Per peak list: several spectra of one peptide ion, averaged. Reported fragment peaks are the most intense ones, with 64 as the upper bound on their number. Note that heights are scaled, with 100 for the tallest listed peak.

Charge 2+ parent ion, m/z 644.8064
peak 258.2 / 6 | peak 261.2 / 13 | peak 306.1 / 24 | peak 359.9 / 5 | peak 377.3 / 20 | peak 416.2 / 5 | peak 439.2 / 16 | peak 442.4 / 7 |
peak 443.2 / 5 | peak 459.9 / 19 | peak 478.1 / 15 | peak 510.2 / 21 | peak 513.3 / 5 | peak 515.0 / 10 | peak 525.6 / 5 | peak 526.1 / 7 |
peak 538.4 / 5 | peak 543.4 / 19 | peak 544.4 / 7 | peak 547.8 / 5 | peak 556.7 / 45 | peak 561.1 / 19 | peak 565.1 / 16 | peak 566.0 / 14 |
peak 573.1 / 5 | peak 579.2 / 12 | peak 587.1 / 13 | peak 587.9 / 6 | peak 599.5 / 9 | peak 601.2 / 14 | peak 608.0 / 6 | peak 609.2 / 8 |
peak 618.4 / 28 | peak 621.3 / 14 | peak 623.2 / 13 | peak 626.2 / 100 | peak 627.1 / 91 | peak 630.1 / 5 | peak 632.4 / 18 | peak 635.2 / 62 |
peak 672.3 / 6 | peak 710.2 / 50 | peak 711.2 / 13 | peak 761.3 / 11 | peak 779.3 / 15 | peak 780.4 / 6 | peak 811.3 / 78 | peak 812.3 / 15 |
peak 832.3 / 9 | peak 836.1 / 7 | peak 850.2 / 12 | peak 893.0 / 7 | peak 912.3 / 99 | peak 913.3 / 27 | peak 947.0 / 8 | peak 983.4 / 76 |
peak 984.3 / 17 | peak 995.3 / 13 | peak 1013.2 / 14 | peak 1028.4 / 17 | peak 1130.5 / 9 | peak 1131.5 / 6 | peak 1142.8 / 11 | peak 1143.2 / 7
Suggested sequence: TGFATTAEAYEK
Reliability: confident
Close rivals: none
PTMs: none | Formula: C57H85N13O21 | Bonds covered: 7 of 11 | Source protein: Glutathione S-transferase omega-like 2 (gto2, O94524) | Location: 186-197
Ion assignments: 258.2 = y2-18, 306.1 = b3, 439.2 = y3, 478.1 = b5, 510.2 = y4, 556.7 = y10-18^2, 579.2 = b6, 621.3 = y5-18, 710.2 = y6, 711.2 = y6 13C, 761.3 = b8-18, 779.3 = b8, 780.4 = b8 13C, 811.3 = y7, 812.3 = y7 13C, 832.3 = b9-18, 850.2 = b9, 912.3 = y8, 913.3 = y8 13C, 983.4 = y9, 984.3 = y9 13C, 995.3 = b10-18, 1130.5 = y10, 1131.5 = y10 13C

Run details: The sample was sourced from Schizosaccharomyces pombe. The experiment used CID for fragmentation. Fragment masses are of low resolution, good to about 0.5 m/z.